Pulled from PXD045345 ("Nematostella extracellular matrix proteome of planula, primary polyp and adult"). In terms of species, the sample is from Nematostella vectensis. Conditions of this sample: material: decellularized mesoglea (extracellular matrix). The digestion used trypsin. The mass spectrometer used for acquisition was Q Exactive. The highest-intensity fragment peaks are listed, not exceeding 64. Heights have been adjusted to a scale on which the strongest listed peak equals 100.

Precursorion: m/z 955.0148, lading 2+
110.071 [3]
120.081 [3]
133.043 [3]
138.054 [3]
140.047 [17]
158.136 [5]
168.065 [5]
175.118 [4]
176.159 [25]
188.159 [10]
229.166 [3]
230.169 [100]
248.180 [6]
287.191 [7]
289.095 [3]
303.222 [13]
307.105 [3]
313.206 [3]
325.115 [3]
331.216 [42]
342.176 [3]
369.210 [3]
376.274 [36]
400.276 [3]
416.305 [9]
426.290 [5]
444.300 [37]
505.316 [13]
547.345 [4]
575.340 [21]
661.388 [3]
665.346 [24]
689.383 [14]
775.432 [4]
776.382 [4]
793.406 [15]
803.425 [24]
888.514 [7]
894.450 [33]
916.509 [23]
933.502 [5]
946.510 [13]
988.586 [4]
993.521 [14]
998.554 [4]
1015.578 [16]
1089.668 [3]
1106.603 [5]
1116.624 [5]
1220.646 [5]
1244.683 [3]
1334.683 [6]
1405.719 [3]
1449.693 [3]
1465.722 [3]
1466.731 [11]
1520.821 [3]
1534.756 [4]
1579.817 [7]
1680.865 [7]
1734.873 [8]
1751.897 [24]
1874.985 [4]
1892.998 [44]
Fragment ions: 376.274 y1; 505.316 y2; 665.346 y3; 793.406 y4; 894.450 y5; 993.521 y6; 1106.603 y7; 1220.646 y8; 1334.683 y9; 1465.722 y10; 331.216 b1; 444.300 b2; 575.340 b3; 689.383 b4; 803.425 b5; 916.509 b6; 1015.578 b7; 1116.624 b8; 1244.683 b9; 776.382 y4-NH3; 426.290 b2-H2O; 998.554 b7-NH3; 303.222 a1; 416.305 a2; 547.345 a3; 661.388 a4; 775.432 a5; 888.514 a6; 946.510 precursor-NH3++; 289.095 internal QC[Carbamidomethyl]; 342.176 internal NNL; 133.043 imm(C(cam)); 230.169 cleaved tag
Call: [TMT6plex]-TLMNNLVTQC[Carbamidomethyl]EK[TMT6plex]
Assignment confidence: 99%
Other contenders: none in contention
Modifications: a TMT 6/10/11-plex tag on the N-terminus, carbamidomethylation on C10 and a TMT 6/10/11-plex tag on K12
Formula: C75[13C]8H143N19[15N]2O25S2
Calculated mass: 1908.0214 Da
Share of listed intensity explained: 68%
Species: Nematostella vectensis
Residues the ladder does not order: none